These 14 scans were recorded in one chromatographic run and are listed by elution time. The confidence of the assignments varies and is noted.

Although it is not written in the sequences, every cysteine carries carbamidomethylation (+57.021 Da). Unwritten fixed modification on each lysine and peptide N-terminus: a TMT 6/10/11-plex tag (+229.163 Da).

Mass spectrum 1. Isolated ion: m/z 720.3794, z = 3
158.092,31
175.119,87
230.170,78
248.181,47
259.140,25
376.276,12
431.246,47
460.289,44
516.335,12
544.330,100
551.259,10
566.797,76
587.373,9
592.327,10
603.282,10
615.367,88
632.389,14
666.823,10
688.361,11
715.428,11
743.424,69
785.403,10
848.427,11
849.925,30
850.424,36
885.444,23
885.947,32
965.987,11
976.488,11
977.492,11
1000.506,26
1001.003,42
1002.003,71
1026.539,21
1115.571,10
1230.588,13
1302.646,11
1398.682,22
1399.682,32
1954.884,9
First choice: GGSLAQPADRQQMEALTR picked at isotope +1, 0.99
Fragment annotation:
158.092,31 y1-NH3+
175.119,87 y1+
230.170,78 whole tag
248.181,47 ?
259.140,25 y2-NH3+
376.276,12 ?
431.246,47 b3+
460.289,44 y4+
516.335,12 a4+
544.330,100 b4+
551.259,10 ?
566.797,76 y9++
587.373,9 a5+
592.327,10 ?
603.282,10 ?
615.367,88 b5+
632.389,14 ?
666.823,10 ?
688.361,11 ?
715.428,11 a6+
743.424,69 b6+
785.403,10 b13++
848.427,11 y7+
849.925,30 b14++
850.424,36 b14++ iso1
885.444,23 b15++
885.947,32 b15++ iso1
965.987,11 ?
976.488,11 y8+
977.492,11 y8+ iso1
1000.506,26 ?
1001.003,42 ?
1002.003,71 ?
1026.539,21 b9+
1115.571,10 y9-NH3+
1230.588,13 y10-NH3+
1302.646,11 ?
1398.682,22 y12-NH3+
1399.682,32 y12-NH3+ iso1
1954.884,9 ?

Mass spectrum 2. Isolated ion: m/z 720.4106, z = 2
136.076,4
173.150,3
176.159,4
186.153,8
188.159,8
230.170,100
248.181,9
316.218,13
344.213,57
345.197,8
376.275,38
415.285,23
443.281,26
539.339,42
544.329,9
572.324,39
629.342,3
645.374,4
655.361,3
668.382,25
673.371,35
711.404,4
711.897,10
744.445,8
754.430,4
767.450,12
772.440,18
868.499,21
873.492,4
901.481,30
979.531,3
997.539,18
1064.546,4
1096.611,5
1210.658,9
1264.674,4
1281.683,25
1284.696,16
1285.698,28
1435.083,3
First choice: NVETVEYK, 0.99
Fragment annotation:
136.076,4 imm(Y)
173.150,3 ?
176.159,4 ?
186.153,8 ?
188.159,8 ?
230.170,100 whole tag
248.181,9 ?
316.218,13 a1+
344.213,57 b1+
345.197,8 ?
376.275,38 y1+
415.285,23 a2+
443.281,26 b2+
539.339,42 y2+
544.329,9 a3+
572.324,39 b3+
629.342,3 ?
645.374,4 a4+
655.361,3 b4-H2O+
668.382,25 y3+
673.371,35 b4+
711.404,4 precursor-H2O++
711.897,10 precursor-NH3++
744.445,8 a5+
754.430,4 b5-H2O+
767.450,12 y4+
772.440,18 b5+
868.499,21 y5+
873.492,4 a6+
901.481,30 b6+
979.531,3 y6-H2O+
997.539,18 y6+
1064.546,4 b7+
1096.611,5 y7+
1210.658,9 ?
1264.674,4 ?
1281.683,25 ?
1284.696,16 ?
1285.698,28 ?
1435.083,3 ?

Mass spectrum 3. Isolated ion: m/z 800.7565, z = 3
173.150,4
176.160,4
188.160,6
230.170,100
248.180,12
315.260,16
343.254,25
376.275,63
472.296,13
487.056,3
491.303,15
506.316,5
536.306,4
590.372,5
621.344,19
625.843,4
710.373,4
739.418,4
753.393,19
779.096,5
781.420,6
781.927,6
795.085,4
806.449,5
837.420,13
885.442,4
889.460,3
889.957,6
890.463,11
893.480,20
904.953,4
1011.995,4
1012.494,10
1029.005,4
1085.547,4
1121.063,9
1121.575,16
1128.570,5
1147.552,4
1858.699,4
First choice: LYDTDRNGILDSSEVDK picked at isotope +2, 0.99
Fragment annotation:
173.150,4 ?
176.160,4 ?
188.160,6 ?
230.170,100 whole tag
248.180,12 ?
315.260,16 a1+
343.254,25 b1+
376.275,63 y1+
472.296,13 ?
487.056,3 ?
491.303,15 y2+
506.316,5 b2+
536.306,4 ?
590.372,5 y3+
621.344,19 b3+
625.843,4 ?
710.373,4 ?
739.418,4 ?
753.393,19 b11++
779.096,5 ?
781.420,6 y12++
781.927,6 y12++ iso1
795.085,4 ?
806.449,5 y5+
837.420,13 b5+
885.442,4 ?
889.460,3 y14++
889.957,6 y14++ iso1
890.463,11 y14++ iso2
893.480,20 y6+
904.953,4 b14++
1011.995,4 b16++
1012.494,10 b16++ iso1
1029.005,4 ?
1085.547,4 ?
1121.063,9 ?
1121.575,16 ?
1128.570,5 ?
1147.552,4 b8-NH3+
1858.699,4 ?

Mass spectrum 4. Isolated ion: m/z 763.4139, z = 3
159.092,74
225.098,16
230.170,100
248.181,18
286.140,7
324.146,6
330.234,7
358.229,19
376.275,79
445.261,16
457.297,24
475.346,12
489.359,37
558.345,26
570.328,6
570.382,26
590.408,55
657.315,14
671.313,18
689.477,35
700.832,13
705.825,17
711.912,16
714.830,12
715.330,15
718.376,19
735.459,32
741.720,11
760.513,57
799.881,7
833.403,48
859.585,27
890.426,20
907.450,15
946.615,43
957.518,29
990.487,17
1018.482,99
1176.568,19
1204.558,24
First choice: QSLCDGQWHSVAVTIK picked at isotope +1, 0.99
Fragment annotation:
159.092,74 imm(W)
225.098,16 int HS
230.170,100 whole tag
248.181,18 ?
286.140,7 ?
324.146,6 int WH
330.234,7 a1+
358.229,19 b1+
376.275,79 y1+
445.261,16 b2+
457.297,24 ?
475.346,12 ?
489.359,37 y2+
558.345,26 b3+
570.328,6 ?
570.382,26 ?
590.408,55 y3+
657.315,14 ?
671.313,18 b9++
689.477,35 y4+
700.832,13 ?
705.825,17 b10-H2O++
711.912,16 ?
714.830,12 b10++
715.330,15 b10++ iso1
718.376,19 b4+
735.459,32 ?
741.720,11 ?
760.513,57 y5+
799.881,7 b12++
833.403,48 b5+
859.585,27 y6+
890.426,20 b6+
907.450,15 ?
946.615,43 y7+
957.518,29 ?
990.487,17 a7+
1018.482,99 b7+
1176.568,19 a8+
1204.558,24 b8+

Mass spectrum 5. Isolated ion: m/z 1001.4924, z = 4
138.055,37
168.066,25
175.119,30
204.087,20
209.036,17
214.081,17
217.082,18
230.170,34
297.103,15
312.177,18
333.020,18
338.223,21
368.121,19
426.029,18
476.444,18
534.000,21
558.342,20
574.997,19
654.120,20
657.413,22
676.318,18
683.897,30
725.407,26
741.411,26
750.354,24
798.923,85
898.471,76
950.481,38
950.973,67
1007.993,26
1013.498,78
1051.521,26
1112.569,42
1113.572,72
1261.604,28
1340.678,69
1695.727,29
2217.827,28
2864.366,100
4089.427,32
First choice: VTGAVPERVVEDDSSENSSESGSLEVVDSSGEIIHR picked at isotope +2, 0.55; else VTGAVPERVVEDDSSEN[Deamidated]SSESGSLEVVDSSGEIIHR picked at isotope +1, 0.35
Fragment annotation (top candidate):
138.055,37 ?
168.066,25 ?
175.119,30 y1+
204.087,20 ?
209.036,17 ?
214.081,17 ?
217.082,18 int SE
230.170,34 whole tag
297.103,15 ?
312.177,18 y2+
333.020,18 ?
338.223,21 ?
368.121,19 ?
426.029,18 ?
476.444,18 ?
534.000,21 ?
558.342,20 b4+
574.997,19 ?
654.120,20 ?
657.413,22 b5+
676.318,18 ?
683.897,30 b11++
725.407,26 ?
741.411,26 b12++
750.354,24 ?
798.923,85 b13++
898.471,76 y8+
950.481,38 b16++
950.973,67 y18++
1007.993,26 ?
1013.498,78 y9+
1051.521,26 ?
1112.569,42 y10+
1113.572,72 y10+ iso1
1261.604,28 ?
1340.678,69 y12+
1695.727,29 ?
2217.827,28 ?
2864.366,100 ?
4089.427,32 ?

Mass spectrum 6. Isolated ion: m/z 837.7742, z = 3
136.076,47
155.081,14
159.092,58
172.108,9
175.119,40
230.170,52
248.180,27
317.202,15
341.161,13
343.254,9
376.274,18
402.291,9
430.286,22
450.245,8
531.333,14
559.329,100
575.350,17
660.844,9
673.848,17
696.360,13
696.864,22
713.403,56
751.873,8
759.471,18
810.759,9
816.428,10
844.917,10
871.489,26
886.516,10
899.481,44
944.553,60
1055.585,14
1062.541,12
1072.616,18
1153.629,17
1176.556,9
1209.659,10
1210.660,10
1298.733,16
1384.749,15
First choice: SLEPGWYSAM[Oxidation]AQGQAISTLVR picked at isotope +1, 0.90
Fragment annotation:
136.076,47 imm(Y)
155.081,14 int PG
159.092,58 imm(W)
172.108,9 ?
175.119,40 y1+
230.170,52 whole tag
248.180,27 ?
317.202,15 b1+
341.161,13 int PGW
343.254,9 ?
376.274,18 ?
402.291,9 a2+
430.286,22 b2+
450.245,8 ?
531.333,14 a3+
559.329,100 b3+
575.350,17 y5+
660.844,9 ?
673.848,17 ?
696.360,13 ?
696.864,22 ?
713.403,56 b5+
751.873,8 ?
759.471,18 y7+
810.759,9 ?
816.428,10 ?
844.917,10 ?
871.489,26 a6+
886.516,10 ?
899.481,44 b6+
944.553,60 y9+
1055.585,14 y10-NH3+
1062.541,12 b7+
1072.616,18 y10+
1153.629,17 ?
1176.556,9 ?
1209.659,10 ?
1210.660,10 ?
1298.733,16 ?
1384.749,15 y14-CH4SO+

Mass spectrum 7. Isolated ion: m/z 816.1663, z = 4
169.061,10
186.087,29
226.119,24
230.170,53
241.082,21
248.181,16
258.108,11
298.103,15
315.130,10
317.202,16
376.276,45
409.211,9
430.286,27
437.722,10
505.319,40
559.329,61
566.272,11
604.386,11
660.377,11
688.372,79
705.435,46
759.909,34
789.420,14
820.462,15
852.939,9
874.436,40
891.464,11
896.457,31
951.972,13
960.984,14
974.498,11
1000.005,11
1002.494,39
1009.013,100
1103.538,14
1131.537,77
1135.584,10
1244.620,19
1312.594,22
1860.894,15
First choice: SLEEEGQELPQSADVQRWEDTVEK picked at isotope +1, 0.99
Fragment annotation:
169.061,10 ?
186.087,29 int GQ
226.119,24 int PQ
230.170,53 whole tag
241.082,21 ?
248.181,16 ?
258.108,11 int QE
298.103,15 ?
315.130,10 int EGQ
317.202,16 b1+
376.276,45 y1+
409.211,9 ?
430.286,27 b2+
437.722,10 ?
505.319,40 y2+
559.329,61 b3+
566.272,11 ?
604.386,11 y3+
660.377,11 a4+
688.372,79 b4+
705.435,46 y4+
759.909,34 y10++
789.420,14 ?
820.462,15 y5+
852.939,9 y12++
874.436,40 b6+
891.464,11 ?
896.457,31 y13++
951.972,13 y14-NH3++
960.984,14 ?
974.498,11 a7+
1000.005,11 y15-H2O++
1002.494,39 b7+
1009.013,100 y15++
1103.538,14 a8+
1131.537,77 b8+
1135.584,10 y7+
1244.620,19 b9+
1312.594,22 ?
1860.894,15 ?

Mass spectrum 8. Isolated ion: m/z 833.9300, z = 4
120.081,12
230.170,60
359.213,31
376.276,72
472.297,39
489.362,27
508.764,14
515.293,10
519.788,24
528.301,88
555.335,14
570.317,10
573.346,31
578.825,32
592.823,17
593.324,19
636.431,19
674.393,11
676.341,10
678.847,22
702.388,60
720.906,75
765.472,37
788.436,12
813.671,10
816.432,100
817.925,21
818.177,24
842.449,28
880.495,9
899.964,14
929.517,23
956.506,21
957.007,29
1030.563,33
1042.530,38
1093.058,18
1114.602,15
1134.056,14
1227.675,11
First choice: EITENLM[Oxidation]ATGDLDQDGRISFDEFIK picked at isotope +1, 0.90
Fragment annotation:
120.081,12 imm(F)
230.170,60 whole tag
359.213,31 b1+
376.276,72 y1+
472.297,39 b2+
489.362,27 y2+
508.764,14 ?
515.293,10 ?
519.788,24 ?
528.301,88 ?
555.335,14 b3-H2O+
570.317,10 ?
573.346,31 b3+
578.825,32 ?
592.823,17 ?
593.324,19 ?
636.431,19 y3+
674.393,11 a4+
676.341,10 ?
678.847,22 ?
702.388,60 b4+
720.906,75 y10++
765.472,37 y4+
788.436,12 a5+
813.671,10 ?
816.432,100 b5+
817.925,21 ?
818.177,24 ?
842.449,28 y12++
880.495,9 y5+
899.964,14 y13++
929.517,23 b6+
956.506,21 y14++
957.007,29 y14++ iso1
1030.563,33 ?
1042.530,38 y16++
1093.058,18 y17++
1114.602,15 y7+
1134.056,14 ?
1227.675,11 y8+

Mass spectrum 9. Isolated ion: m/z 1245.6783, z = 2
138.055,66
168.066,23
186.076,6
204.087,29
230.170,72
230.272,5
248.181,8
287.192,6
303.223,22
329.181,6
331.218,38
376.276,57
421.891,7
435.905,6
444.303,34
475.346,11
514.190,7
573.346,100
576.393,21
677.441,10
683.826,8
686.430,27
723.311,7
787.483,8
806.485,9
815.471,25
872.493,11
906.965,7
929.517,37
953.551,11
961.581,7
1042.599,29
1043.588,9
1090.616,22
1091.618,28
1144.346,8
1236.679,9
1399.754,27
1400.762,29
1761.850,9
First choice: TIELEGGLLEDHFETTVK picked at isotope +1, 0.99
Fragment annotation:
138.055,66 ?
168.066,23 ?
186.076,6 ?
204.087,29 ?
230.170,72 whole tag
230.272,5 ?
248.181,8 ?
287.192,6 ?
303.223,22 a1+
329.181,6 ?
331.218,38 b1+
376.276,57 y1+
421.891,7 ?
435.905,6 ?
444.303,34 b2+
475.346,11 y2+
514.190,7 ?
573.346,100 b3+
576.393,21 y3+
677.441,10 y4+
683.826,8 ?
686.430,27 b4+
723.311,7 ?
787.483,8 a5+
806.485,9 y5+
815.471,25 b5+
872.493,11 b6+
906.965,7 b14++
929.517,37 b7+
953.551,11 y6+
961.581,7 ?
1042.599,29 b8+
1043.588,9 ?
1090.616,22 y7+
1091.618,28 y7+ iso1
1144.346,8 ?
1236.679,9 precursor-NH3++
1399.754,27 b11+
1400.762,29 b11+ iso1
1761.850,9 ?

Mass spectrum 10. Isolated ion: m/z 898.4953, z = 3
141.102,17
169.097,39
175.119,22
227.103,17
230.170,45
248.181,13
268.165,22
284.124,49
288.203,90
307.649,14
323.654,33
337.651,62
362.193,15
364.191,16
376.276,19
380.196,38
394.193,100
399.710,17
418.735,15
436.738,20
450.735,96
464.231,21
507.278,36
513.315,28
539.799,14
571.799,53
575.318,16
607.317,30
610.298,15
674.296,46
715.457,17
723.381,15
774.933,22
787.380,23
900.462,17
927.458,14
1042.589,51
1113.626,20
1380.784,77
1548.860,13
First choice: CM[Oxidation]HLLLEAVPAVAPQTSILDLR picked at isotope +1, 0.99
Fragment annotation:
141.102,17 int PA-CO
169.097,39 int PA
175.119,22 y1+
227.103,17 ?
230.170,45 whole tag
248.181,13 ?
268.165,22 int AVP
284.124,49 ?
288.203,90 y2+
307.649,14 ?
323.654,33 ?
337.651,62 b3++
362.193,15 ?
364.191,16 ?
376.276,19 ?
380.196,38 ?
394.193,100 b4++
399.710,17 ?
418.735,15 ?
436.738,20 ?
450.735,96 b5++
464.231,21 ?
507.278,36 b6++
513.315,28 ?
539.799,14 ?
571.799,53 b7++
575.318,16 ?
607.317,30 b8++
610.298,15 b3-CH4SO+
674.296,46 b3+
715.457,17 ?
723.381,15 b4-CH4SO+
774.933,22 ?
787.380,23 b4+
900.462,17 b5+
927.458,14 ?
1042.589,51 y9+
1113.626,20 y10+
1380.784,77 y13+
1548.860,13 ?

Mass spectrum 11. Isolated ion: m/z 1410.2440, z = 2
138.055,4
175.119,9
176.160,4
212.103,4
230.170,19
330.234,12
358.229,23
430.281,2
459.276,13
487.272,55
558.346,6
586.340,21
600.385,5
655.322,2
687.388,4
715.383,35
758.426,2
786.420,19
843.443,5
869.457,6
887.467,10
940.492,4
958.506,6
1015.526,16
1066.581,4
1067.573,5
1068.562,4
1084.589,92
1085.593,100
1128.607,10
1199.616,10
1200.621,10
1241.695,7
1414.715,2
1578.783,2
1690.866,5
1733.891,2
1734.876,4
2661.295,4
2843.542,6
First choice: QEVEATAGLLYVDDPNWSGIGVVR picked at isotope +2, 0.99
Fragment annotation:
138.055,4 ?
175.119,9 y1+
176.160,4 ?
212.103,4 int PN
230.170,19 whole tag
330.234,12 a1+
358.229,23 b1+
430.281,2 y4+
459.276,13 a2+
487.272,55 b2+
558.346,6 a3+
586.340,21 b3+
600.385,5 y6+
655.322,2 int PNWSGI
687.388,4 a4+
715.383,35 b4+
758.426,2 a5+
786.420,19 b5+
843.443,5 ?
869.457,6 b6-H2O+
887.467,10 b6+
940.492,4 b7-H2O+
958.506,6 b7+
1015.526,16 b8+
1066.581,4 y10-H2O+
1067.573,5 y10-NH3+
1068.562,4 ?
1084.589,92 y10+
1085.593,100 y10+ iso1
1128.607,10 b9+
1199.616,10 y11+
1200.621,10 y11+ iso1
1241.695,7 b10+
1414.715,2 ?
1578.783,2 ?
1690.866,5 ?
1733.891,2 b14+
1734.876,4 ?
2661.295,4 ?
2843.542,6 ?

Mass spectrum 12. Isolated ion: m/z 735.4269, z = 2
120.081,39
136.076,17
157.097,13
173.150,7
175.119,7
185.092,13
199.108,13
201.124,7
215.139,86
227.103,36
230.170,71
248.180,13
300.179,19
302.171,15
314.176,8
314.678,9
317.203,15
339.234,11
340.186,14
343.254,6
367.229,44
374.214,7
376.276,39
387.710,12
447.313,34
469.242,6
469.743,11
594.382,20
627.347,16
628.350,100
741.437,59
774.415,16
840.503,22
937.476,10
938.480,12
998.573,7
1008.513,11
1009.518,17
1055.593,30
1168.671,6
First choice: SPVDIVTGGISPV, 0.99
Fragment annotation:
120.081,39 ?
136.076,17 ?
157.097,13 ?
173.150,7 ?
175.119,7 ?
185.092,13 ?
199.108,13 ?
201.124,7 ?
215.139,86 y2+
227.103,36 ?
230.170,71 whole tag
248.180,13 ?
300.179,19 ?
302.171,15 y3+
314.176,8 ?
314.678,9 ?
317.203,15 b1+
339.234,11 ?
340.186,14 ?
343.254,6 ?
367.229,44 ?
374.214,7 ?
376.276,39 ?
387.710,12 ?
447.313,34 ?
469.242,6 ?
469.743,11 ?
594.382,20 ?
627.347,16 ?
628.350,100 b4+
741.437,59 b5+
774.415,16 ?
840.503,22 b6+
937.476,10 ?
938.480,12 ?
998.573,7 b8+
1008.513,11 ?
1009.518,17 ?
1055.593,30 b9+
1168.671,6 b10+

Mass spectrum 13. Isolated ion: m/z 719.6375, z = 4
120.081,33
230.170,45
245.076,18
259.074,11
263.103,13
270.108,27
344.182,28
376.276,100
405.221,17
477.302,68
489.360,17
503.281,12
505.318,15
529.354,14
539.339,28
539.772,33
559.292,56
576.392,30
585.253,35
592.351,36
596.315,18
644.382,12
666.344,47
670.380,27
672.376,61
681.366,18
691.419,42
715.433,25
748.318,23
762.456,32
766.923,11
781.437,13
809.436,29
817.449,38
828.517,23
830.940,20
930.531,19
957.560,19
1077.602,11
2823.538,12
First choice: EAELHPGDLLGLGEHFLFMYK picked at isotope +1, 0.99
Fragment annotation:
120.081,33 imm(F)
230.170,45 whole tag
245.076,18 ?
259.074,11 ?
263.103,13 ?
270.108,27 int PGD
344.182,28 ?
376.276,100 y1+
405.221,17 b5++
477.302,68 ?
489.360,17 ?
503.281,12 ?
505.318,15 ?
529.354,14 ?
539.339,28 y2+
539.772,33 b8++
559.292,56 b3+
576.392,30 ?
585.253,35 ?
592.351,36 ?
596.315,18 b9++
644.382,12 a4+
666.344,47 ?
670.380,27 y3+
672.376,61 b4+
681.366,18 b11++
691.419,42 ?
715.433,25 ?
748.318,23 ?
762.456,32 ?
766.923,11 ?
781.437,13 a5+
809.436,29 b5+
817.449,38 y4+
828.517,23 ?
830.940,20 b14++
930.531,19 y5+
957.560,19 ?
1077.602,11 y6+
2823.538,12 ?

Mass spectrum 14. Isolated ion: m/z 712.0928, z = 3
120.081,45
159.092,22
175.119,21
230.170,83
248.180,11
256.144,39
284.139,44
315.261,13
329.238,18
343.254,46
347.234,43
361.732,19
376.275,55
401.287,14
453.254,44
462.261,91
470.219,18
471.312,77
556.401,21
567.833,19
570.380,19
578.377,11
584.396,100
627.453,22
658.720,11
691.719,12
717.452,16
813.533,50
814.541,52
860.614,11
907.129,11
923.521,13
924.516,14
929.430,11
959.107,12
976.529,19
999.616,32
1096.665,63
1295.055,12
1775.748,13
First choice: IQLHSDLPWWLILIR picked at isotope +2, 0.99
Fragment annotation:
120.081,45 ?
159.092,22 imm(W)
175.119,21 y1+
230.170,83 whole tag
248.180,11 ?
256.144,39 int PW-CO
284.139,44 int PW
315.261,13 a1+
329.238,18 ?
343.254,46 b1+
347.234,43 ?
361.732,19 ?
376.275,55 ?
401.287,14 y3+
453.254,44 b6-H2O++
462.261,91 b6++
470.219,18 int PWW
471.312,77 b2+
556.401,21 a3+
567.833,19 ?
570.380,19 ?
578.377,11 ?
584.396,100 b3+
627.453,22 y5+
658.720,11 ?
691.719,12 ?
717.452,16 ?
813.533,50 y6+
814.541,52 y6+ iso1
860.614,11 ?
907.129,11 ?
923.521,13 b6+
924.516,14 b6+ iso1
929.430,11 ?
959.107,12 ?
976.529,19 ?
999.616,32 y7+
1096.665,63 y8+
1295.055,12 ?
1775.748,13 ?

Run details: Sample: Homo sapiens. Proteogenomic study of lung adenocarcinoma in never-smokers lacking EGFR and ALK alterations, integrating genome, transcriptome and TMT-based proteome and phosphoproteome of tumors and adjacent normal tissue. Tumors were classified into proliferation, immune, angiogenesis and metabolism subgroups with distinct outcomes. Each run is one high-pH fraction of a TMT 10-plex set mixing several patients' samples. Recorded for this sample: material: lung tissue; clinical group: never-smoker lung adenocarcinoma without EGFR or ALK alteration; extract: tryptic peptides, high-pH reversed-phase fraction, global proteome; fraction: 6. The proteins had been digested by trypsin. Peptides were fragmented with HCD and the spectra were recorded on Q Exactive.